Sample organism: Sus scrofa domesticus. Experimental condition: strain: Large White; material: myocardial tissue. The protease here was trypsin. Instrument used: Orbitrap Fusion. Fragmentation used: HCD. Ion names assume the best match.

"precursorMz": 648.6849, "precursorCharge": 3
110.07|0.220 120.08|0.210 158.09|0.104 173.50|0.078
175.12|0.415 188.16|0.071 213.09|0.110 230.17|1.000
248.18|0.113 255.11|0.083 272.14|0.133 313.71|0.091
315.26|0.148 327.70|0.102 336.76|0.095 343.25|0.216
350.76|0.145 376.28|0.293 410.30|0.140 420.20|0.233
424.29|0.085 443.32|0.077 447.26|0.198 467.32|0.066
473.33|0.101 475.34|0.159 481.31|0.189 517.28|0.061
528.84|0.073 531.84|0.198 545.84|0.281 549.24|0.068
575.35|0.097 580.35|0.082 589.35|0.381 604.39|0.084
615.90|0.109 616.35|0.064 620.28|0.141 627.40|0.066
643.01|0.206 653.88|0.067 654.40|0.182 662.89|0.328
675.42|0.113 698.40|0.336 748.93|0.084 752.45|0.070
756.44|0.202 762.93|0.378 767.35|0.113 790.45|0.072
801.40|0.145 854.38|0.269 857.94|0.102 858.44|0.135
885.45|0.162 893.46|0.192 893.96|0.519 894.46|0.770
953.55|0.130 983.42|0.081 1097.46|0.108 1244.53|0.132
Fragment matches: y1+ 175.12, y3+ 420.20, y4+ 549.24, y5+ 620.28, y6+ 767.35, y7+ 854.38, y8+ 983.42, y9+ 1097.46, y10+ 1244.53, y11++ 801.40, b1+ 343.25, b2++ 350.76, b3++ 424.29, b4++ 481.31, b5++ 545.84, b6++ 589.35, b7++ 662.89, b8++ 698.40, b9++ 762.93, y1-NH3+ 158.09, y2-NH3+ 272.14, b6-H2O++ 580.35, b7-H2O++ 653.88, a1+ 315.26, prec-NH3+++ 643.01, immonium F 120.08, intact tag 230.17
Best candidate: [TMT6plex]-LK[TMT6plex]FNESFAEMNR (0.99)
PTMs: a TMT 6/10/11-plex tag on the N-terminus and a TMT 6/10/11-plex tag on K2; Molecular formula: C81[13C]8H140N20[15N]2O24S; Calculated mass: 1943.0341 Da; Precursor error: -0.6 ppm; Explained intensity: 52%; Backbone bonds with an ion: 10 of 11; Observed mass: 1943.033 Da